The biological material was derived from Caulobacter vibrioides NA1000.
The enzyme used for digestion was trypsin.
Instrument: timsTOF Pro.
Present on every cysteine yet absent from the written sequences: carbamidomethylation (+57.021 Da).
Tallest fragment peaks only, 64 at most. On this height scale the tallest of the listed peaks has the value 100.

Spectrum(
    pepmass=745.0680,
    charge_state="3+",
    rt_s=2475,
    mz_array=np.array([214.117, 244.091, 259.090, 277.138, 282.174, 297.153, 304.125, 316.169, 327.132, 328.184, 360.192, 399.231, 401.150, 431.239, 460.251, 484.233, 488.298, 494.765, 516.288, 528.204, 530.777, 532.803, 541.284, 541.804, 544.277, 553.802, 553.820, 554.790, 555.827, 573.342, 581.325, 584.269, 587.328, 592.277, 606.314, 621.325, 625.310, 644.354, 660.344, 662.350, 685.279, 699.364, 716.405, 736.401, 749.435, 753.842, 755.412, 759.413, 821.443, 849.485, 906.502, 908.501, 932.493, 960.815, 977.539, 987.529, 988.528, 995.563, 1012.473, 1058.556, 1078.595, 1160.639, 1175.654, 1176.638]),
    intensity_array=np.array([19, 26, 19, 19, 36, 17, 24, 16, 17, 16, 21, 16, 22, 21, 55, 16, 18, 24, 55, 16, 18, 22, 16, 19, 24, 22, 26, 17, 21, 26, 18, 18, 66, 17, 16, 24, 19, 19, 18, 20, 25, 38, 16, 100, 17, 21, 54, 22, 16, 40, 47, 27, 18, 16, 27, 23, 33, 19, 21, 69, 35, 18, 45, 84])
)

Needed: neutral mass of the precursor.
2232.182 Da. Working: subtract the proton mass 1.00728 from the m/z, then multiply by 3.

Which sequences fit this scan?
VIM[+15.9949]GVGSIVDAPTAGIYIANGAK, probability 99%

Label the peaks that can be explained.
b3 (360.192), y5 (460.251), b5 (516.288), y6 (573.342), b7 (660.344), y7 (736.401), b8-H2O (755.412), y8 (849.485), y9 (906.502), y10 (977.539), b10 (987.529), b11 (1058.556), y11 (1078.595), y12 (1175.654)